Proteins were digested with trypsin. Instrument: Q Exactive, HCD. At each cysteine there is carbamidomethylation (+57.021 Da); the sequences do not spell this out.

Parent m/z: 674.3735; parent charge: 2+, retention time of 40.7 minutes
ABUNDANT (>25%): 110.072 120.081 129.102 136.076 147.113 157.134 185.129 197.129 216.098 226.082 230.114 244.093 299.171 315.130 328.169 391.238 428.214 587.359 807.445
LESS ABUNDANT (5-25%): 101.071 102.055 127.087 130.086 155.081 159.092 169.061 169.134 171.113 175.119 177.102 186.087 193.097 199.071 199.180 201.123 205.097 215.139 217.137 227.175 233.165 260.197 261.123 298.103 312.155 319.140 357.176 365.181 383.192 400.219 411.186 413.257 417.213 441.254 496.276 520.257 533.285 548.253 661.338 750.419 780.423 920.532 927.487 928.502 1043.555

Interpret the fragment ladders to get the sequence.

A neutral mass of 1346.732 Da follows from the precursor at m/z 674.3735 with charge 2+.

Reading the y ions from the C-terminus, with water plus a proton (19.018) as the start:
y1 147.113: +128.095 = K
y2 260.197: +113.084 = L/I
y3 391.238: +131.041 = M
y5 587.359: +196.121 = a mass that would fit P + V
y6 750.419: +163.060 = Y
y7 807.445: +57.026 = G
y8 920.532: +113.087 = L/I
Mass difference, last y ion to MH+: 427.21 = a gap (residues unknown)

Reading from the N-terminal end, the b series starts at a proton (1.007):
b2 185.129: +184.122 = a mass that would fit A + L/I
b3 299.171: +114.042 = N
b4 428.214: +129.043 = E

That gives {184.122}NELGY{196.121}MLK; these steps do not settle the rest. L = Leu or Ile.

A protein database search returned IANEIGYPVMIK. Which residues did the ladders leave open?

IA accounts for the 184.122 gap (calc. 184.121).
PV accounts for the 196.121 gap (calc. 196.121).
Whole peptide: calculated 1346.727 Da, measured 1346.732.

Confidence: 99%
Annotation: Imm-E = 102.055; y1-H2O = 129.102; y1-NH3 = 130.086; Imm-Y = 136.076; y1 = 147.113; a2 = 157.134; b2 = 185.129; y2 = 260.197; b3 = 299.171; internal ANE = 315.130; internal PVM = 328.169; internal NEI = 357.176; y3 = 391.238; a4 = 400.219; b4-NH3 = 411.186; internal GYPV = 417.213; b4 = 428.214; internal PVMI = 441.254; y5 = 587.359; y6 = 750.419; y7 = 807.445; y8 = 920.532